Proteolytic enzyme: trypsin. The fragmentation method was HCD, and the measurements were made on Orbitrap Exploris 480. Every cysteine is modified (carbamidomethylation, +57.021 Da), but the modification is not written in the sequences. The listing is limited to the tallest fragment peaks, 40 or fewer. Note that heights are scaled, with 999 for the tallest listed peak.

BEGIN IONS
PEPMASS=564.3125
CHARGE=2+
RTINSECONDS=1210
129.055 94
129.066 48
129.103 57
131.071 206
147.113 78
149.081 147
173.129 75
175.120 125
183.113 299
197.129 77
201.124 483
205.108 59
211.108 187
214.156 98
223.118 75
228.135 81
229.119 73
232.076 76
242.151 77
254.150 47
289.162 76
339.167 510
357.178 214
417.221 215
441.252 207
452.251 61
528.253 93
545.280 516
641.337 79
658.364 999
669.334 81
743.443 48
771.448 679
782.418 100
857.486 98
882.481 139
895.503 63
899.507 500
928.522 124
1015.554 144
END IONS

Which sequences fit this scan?
1) EVQILQQNR | 0.99

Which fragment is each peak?
175.120,y1
201.124,a2
211.108,b2-H2O
214.156,int. QI-CO
228.135,int. VQ
229.119,b2
242.151,int. QI
289.162,y2
339.167,b3-H2O
357.178,b3
417.221,y3
452.251,b4-H2O
528.253,y4-NH3
545.280,y4
641.337,y5-NH3
658.364,y5
771.448,y6
882.481,y7-NH3
899.507,y7